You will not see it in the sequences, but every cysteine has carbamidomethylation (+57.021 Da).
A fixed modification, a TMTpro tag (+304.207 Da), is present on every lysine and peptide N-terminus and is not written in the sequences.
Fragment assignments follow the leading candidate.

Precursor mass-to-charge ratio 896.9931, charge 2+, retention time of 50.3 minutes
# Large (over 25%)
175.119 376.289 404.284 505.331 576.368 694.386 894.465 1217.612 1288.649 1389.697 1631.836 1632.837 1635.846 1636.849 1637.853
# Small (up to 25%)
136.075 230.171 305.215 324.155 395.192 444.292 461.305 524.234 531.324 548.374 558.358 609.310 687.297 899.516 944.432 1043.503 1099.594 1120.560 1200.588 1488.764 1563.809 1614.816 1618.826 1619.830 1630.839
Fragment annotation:
175.12  y1+ +R
444.29  y4+ +GLV
531.32  y5+ +S
694.39  y6+ +Y
894.47  y8+ +AE
1120.56  y10+ +PE
1217.61  y11+ +P
609.31  y11++
1288.65  y12+ +A
1389.70  y13+ +T
404.28  b1+ +V
505.33  b2+ +T
576.37  b3+ +A
899.52  b6+ +PPE
1099.59  b8+ +AE
1200.59  y11-NH3+
558.36  b3-H2O+
376.29  a1+
548.37  a3+
324.16  int. PPE
395.19  int. APPE
524.23  int. PPEAE
687.30  int. PPEAEY
136.08  imm Y
305.22  whole tag
Peptide candidates:
1) VTAPPEAEYSGLVR, probability 99%
PTMs: only the fixed ones | Elemental formula: C74[13C]7H130N18[15N]2O25 | Monoisotopic mass: 1791.9692 Da | Mass error: +1.4 ppm | Explained intensity: 63% | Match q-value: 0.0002

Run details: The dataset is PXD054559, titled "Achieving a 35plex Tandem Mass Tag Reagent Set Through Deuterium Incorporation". Material from Homo sapiens was analysed. Experimental condition: material: cells. Digestion was done with trypsin. Peptide fragmentation: HCD.